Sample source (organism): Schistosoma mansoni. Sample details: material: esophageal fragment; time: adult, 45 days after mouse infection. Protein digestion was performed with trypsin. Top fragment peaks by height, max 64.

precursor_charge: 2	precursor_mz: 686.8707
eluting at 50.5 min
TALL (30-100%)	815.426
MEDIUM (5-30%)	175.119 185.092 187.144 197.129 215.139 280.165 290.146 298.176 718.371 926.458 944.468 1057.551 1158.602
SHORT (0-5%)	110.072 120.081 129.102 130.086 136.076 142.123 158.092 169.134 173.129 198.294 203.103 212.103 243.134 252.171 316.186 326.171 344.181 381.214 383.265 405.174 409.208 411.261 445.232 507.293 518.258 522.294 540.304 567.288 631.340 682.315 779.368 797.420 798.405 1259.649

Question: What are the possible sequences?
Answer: ITTLEPSIIDDR
Conf.: 0.99
Other contenders: none

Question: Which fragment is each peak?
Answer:
- 175.119: y1
- 290.146: y2
- 405.174: y3
- 518.258: y4
- 631.340: y5
- 718.371: y6
- 815.426: y7
- 944.468: y8
- 1057.551: y9
- 1158.602: y10
- 1259.649: y11
- 215.139: b2
- 316.186: b3
- 158.092: y1-NH3
- 797.420: y7-H2O
- 798.405: y7-NH3
- 926.458: y8-H2O
- 197.129: b2-H2O
- 298.176: b3-H2O
- 411.261: b4-H2O
- 540.304: b5-H2O
- 187.144: a2
- 185.092: int PS
- 203.103: int TT
- 243.134: int LE
- 326.171: int TLE-H2O
- 344.181: int TLE
- 445.232: int TTLE

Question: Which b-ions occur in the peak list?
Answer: b2 and b3.

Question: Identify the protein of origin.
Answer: glutamate synthase (NADH) (A0A3Q0KL96), residues 474 to 485; number of other genes with the same peptide: 1.

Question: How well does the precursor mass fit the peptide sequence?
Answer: m/z (calc) = 686.8696; error = +1.7 ppm.